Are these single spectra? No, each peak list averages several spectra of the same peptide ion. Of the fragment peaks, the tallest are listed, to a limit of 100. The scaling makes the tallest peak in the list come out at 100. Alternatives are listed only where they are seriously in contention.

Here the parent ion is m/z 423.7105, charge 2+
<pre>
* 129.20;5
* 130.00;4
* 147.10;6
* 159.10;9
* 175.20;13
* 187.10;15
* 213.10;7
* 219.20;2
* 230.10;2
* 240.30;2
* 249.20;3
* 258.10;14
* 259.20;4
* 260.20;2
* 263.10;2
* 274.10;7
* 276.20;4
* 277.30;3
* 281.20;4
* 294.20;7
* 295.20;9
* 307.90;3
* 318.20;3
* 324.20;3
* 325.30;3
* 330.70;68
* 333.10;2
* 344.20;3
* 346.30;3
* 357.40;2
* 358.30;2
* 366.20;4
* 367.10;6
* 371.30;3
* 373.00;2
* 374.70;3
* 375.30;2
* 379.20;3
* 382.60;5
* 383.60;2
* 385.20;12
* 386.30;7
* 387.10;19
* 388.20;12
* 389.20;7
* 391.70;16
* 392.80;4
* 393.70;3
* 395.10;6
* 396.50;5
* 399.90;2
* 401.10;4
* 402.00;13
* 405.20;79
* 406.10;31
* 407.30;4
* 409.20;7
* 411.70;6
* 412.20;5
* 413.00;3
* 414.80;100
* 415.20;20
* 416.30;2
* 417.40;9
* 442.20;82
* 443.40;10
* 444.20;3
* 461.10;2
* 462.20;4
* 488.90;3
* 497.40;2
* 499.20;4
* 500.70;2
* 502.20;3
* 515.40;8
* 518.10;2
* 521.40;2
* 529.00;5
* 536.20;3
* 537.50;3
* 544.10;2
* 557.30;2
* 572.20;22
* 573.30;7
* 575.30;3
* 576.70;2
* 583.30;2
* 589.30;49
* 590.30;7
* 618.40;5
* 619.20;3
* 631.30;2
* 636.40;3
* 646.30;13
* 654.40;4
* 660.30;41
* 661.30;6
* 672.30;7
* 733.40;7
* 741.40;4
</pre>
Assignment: DAAM(+15.99)GPLR (confidence 99%)
Modified residues: oxidation on M4
Monoisotopic mass: 845.4065 Da
Peak assignments: parent-H2O^2 = 414.80, y4 = 442.20, b4 = 405.20, y6^2 = 330.70, y5 = 589.30, y6 = 660.30, y5-NH3 = 572.20, b4-H2O = 387.10, b2 = 187.10, b3 = 258.10, y1 = 175.20, y3 = 385.20, y4+i = 443.40, a2 = 159.10, y5^2 = 295.20, y5-NH3+i = 573.30, b7 = 672.30, y5+i = 590.30, y6+i = 661.30, b5 = 462.20, a3 = 230.10

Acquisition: This sample is of Schizosaccharomyces pombe origin. Peptides were fragmented with CID. Fragments were measured at unit resolution, so match them within 0.5 m/z.